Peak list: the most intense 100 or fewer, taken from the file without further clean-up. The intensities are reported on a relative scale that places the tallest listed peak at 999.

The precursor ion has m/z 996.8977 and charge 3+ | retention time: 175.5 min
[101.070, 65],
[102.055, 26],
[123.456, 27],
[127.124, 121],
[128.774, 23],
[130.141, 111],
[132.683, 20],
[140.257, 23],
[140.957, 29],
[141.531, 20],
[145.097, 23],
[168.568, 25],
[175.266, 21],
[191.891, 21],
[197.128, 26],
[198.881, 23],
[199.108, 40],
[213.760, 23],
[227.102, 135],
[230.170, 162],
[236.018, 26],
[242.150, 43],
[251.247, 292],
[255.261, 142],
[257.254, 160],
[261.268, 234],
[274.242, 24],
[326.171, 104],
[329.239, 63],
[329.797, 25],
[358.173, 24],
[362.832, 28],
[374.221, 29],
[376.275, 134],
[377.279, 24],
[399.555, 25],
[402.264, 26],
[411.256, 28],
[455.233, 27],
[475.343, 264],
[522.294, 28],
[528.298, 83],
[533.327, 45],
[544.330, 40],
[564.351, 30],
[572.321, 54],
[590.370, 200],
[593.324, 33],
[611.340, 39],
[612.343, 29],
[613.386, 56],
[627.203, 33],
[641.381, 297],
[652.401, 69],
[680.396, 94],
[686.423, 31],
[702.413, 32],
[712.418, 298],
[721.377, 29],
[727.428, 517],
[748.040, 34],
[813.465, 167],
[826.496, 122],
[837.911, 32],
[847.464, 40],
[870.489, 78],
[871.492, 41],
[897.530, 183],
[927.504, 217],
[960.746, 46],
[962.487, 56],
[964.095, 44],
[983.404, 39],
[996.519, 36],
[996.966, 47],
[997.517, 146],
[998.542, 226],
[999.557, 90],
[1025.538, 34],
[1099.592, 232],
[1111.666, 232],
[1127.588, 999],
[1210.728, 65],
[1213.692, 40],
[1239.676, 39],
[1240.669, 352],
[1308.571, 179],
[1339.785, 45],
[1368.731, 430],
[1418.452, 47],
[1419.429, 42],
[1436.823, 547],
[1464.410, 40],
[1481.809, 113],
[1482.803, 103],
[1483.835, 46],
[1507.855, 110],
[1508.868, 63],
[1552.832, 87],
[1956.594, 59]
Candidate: (+229.16)-SGPGIATGGAEIQIAPEVLTAVHDVK(+229.16)
Conf.: 99%
Runners-up: -
Mods: a TMT 6/10/11-plex tag on the N-terminus and a TMT 6/10/11-plex tag on K26; Elemental formula: C127[13C]8H224N32[15N]2O41; Calculated mass: 2987.6697 Da; Precursor error: +0.5 ppm; Bond coverage: 22 of 25; Source protein: Coactosin-like protein (MGAL_10B065648, A0A8B6FSW2); Residues: 172-197; Precursor neutral mass: 2987.671 Da
Matched peaks:
immonium Q: 101.070
immonium E: 102.055
tag reporter: 127.124
tag reporter: 130.141
internal-PE-CO: 199.108
internal-PE: 227.102
intact tag: 230.170
internal-IQ: 242.150
internal-PEV: 326.171
b_2: 374.221
y_1: 376.275
y_1 isotope: 377.279
y_2: 475.343
b_4: 528.298
y_3: 590.370
internal-PEVLTA: 611.340
internal-PEVLTA isotope: 612.343
a_5: 613.386
b_5: 641.381
b_6: 712.418
y_4: 727.428
b_7: 813.465
y_5: 826.496
b_8: 870.489
b_8 isotope: 871.492
y_6: 897.530
b_9: 927.504
b_10: 998.542
a_11: 1099.592
y_8: 1111.666
b_11: 1127.588
y_9: 1210.728
b_12: 1240.669
y_10: 1339.785
b_13: 1368.731
y_11: 1436.823
b_14: 1481.809
b_14 isotope: 1482.803
y_12: 1507.855
y_12 isotope: 1508.868
b_15: 1552.832

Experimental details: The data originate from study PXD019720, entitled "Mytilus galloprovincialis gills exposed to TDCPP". The sample analysed here came from Mytilus galloprovincialis. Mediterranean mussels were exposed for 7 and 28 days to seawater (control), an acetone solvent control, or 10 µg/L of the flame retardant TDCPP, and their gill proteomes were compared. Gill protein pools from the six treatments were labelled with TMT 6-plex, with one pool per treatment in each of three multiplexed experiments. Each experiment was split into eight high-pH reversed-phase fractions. Conditions of this sample: run type: fraction series; material: gills; mixed conditions: control, solvent control (acetone) and TDCPP 10 µg/L at 7 and 28 days; extract: high pH reversed-phase peptide fraction; fraction: fraction 5. Enzyme: trypsin. The experiment used LTQ Orbitrap Elite as its mass spectrometer.